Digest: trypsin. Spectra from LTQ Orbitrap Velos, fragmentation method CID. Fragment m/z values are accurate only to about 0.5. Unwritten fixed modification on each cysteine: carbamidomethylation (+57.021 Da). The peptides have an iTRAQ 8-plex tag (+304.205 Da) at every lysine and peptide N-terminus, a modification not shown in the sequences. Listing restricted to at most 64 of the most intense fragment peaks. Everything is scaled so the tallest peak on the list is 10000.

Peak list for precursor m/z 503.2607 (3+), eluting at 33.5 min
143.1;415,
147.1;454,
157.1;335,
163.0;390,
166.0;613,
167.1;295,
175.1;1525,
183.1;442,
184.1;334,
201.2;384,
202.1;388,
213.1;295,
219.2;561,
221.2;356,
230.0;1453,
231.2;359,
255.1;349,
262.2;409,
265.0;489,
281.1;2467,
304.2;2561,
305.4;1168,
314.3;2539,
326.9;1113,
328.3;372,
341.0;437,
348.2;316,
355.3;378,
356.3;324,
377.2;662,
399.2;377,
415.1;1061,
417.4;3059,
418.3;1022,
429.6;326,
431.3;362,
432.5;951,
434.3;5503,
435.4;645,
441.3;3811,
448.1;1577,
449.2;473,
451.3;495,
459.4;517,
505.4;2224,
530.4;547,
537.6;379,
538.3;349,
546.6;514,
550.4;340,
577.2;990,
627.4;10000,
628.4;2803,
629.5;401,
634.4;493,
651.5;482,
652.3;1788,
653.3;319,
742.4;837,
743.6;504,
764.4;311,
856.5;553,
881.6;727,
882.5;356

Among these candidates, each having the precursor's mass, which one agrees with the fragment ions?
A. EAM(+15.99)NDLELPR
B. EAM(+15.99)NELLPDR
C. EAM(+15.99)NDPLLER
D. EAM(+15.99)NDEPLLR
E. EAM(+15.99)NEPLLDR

C
b and y ions matched: 10 for A, 7 for B, 13 for C, 11 for D and 8 for E.

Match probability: 99%
Marked peaks: 157.1 = y1-H2O, 175.1 = y1, 304.2 = y2, 314.3 = y5++, 326.9 = b3++, 417.4 = y3, 418.3 = y3 13C, 432.5 = b5-H2O++, 434.3 = b1, 435.4 = b1 13C, 441.3 = b5++, 505.4 = b2, 530.4 = y4, 627.4 = y5, 628.4 = y5 13C, 634.4 = b3-H2O, 652.3 = b3, 653.3 = b3 13C, 742.4 = y6, 743.6 = y6 13C, 856.5 = y7, 881.6 = b5, 882.5 = b5 13C